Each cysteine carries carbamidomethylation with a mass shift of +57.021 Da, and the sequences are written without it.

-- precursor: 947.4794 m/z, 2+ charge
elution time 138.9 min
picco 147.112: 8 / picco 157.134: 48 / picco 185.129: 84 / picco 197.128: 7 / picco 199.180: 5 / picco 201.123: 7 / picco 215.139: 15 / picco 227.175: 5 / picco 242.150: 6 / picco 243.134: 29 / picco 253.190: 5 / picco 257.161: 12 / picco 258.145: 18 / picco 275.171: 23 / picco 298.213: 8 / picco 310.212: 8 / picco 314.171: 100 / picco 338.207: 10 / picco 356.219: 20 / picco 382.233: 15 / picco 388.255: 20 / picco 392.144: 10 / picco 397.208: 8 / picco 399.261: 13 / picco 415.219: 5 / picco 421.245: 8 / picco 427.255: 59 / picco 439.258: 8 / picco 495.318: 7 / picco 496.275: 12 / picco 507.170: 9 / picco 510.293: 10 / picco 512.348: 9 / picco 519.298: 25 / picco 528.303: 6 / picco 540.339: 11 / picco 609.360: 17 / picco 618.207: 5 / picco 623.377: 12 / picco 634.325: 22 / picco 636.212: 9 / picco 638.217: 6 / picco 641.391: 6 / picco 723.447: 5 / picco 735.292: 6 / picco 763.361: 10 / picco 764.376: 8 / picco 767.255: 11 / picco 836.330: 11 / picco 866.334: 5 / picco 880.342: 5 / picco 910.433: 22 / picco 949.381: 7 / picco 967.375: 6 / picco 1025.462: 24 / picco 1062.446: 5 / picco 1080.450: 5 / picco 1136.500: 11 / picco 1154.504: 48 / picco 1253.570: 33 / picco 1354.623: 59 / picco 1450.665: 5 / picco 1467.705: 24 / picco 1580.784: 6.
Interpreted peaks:
147.112,y1
157.134,a2
185.129,b2
197.128,int. LT-H2O
199.180,int. LL-CO
201.123,int. TV
215.139,int. LT
227.175,int. LL
242.150,int. IQ
243.134,int. LE
257.161,y2-H2O
258.145,y2-NH3
275.171,y2
314.171,b3
338.207,int. LEL-H2O
356.219,int. LEL
388.255,y3
392.144,int. EDF
399.261,a4
427.255,b4
507.170,int. DFED
512.348,a5
519.298,y4
540.339,b5
623.377,b6-H2O
634.325,y5
641.391,b6
763.361,y6
910.433,y7
1025.462,y8
1136.500,y9-H2O
1154.504,y9
1253.570,y10
1354.623,y11
1450.665,y12-NH3
1467.705,y12
1580.784,y13
Sequence: ALELLTVEDFEDMIQK
Estimated probability: 0.99
Share of listed intensity explained: 80%
Backbone bonds with an ion: 14 of 15
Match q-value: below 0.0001
Protein match: Heat-shock protein HSP33 homologue (Bd1255, Q6MNJ8)
Residues: 249-264
Taxon: Bdellovibrio bacteriovorus
Order taken from the database: A1-L2

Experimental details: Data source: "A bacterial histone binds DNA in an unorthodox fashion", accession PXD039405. Experimental condition: organism: Bdellovibrio bacteriovorus; material: cells; extract: whole cell extract; method: Q Exactive, HCD, 120 min gradient. Digestion protease: trypsin. Ions fragmented via HCD.